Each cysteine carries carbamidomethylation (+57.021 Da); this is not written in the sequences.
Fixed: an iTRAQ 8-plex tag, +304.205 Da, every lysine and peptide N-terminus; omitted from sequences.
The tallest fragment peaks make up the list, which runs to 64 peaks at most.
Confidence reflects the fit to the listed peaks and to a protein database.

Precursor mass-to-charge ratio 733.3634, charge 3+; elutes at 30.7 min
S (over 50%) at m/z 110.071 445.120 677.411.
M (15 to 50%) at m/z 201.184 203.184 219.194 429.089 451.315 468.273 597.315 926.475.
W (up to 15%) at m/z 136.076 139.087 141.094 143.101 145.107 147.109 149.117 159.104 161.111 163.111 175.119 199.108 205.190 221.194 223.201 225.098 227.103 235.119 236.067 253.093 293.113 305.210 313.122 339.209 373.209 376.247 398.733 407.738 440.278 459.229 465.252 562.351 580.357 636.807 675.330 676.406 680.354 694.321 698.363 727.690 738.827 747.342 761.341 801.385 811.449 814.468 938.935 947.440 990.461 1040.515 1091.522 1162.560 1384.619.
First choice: YETLDNNDDHPEK (99%)
Intensity explained: 54%
Cleavages seen: 11 of 12
From protein: Ubiquitin carboxyl-terminal hydrolase 42 (Usp42, D3ZU96)
Annotation: 451.315 y(1); 580.357 y(2); 677.411 y(3); 339.209 y(3) 2+; 814.468 y(4); 407.738 y(4) 2+; 465.252 y(5) 2+; 636.807 y(8) 2+; 694.321 y(9) 2+; 801.385 y(11) 2+; 468.273 b(1); 597.315 b(2); 698.363 b(3); 811.449 b(4); 926.475 b(5); 1040.515 b(6); 1384.619 b(9); 761.341 b(10) 2+; 562.351 y(2)-H2O; 398.733 y(4)-H2O 2+; 680.354 b(3)-H2O; 440.278 a(1); 727.690 precursor-NH3 3+; 199.108 int PE-CO; 225.098 int DH-CO; 227.103 int PE; 235.119 int HP; 253.093 int DH; 110.071 immonium H; 136.076 immonium Y; 305.210 cleaved tag

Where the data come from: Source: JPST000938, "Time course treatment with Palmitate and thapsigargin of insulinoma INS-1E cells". The sample originates from Rattus rattus. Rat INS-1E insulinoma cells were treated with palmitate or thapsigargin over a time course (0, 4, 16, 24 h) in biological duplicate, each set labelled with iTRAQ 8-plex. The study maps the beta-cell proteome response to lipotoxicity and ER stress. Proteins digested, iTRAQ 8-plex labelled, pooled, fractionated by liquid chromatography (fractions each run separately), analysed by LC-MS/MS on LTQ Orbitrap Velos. The sample: material: INS-1E insulinoma cells; strain: INS-1E. Proteolytic enzyme: trypsin. Instrument used: LTQ Orbitrap Velos. Fragmentation used: HCD.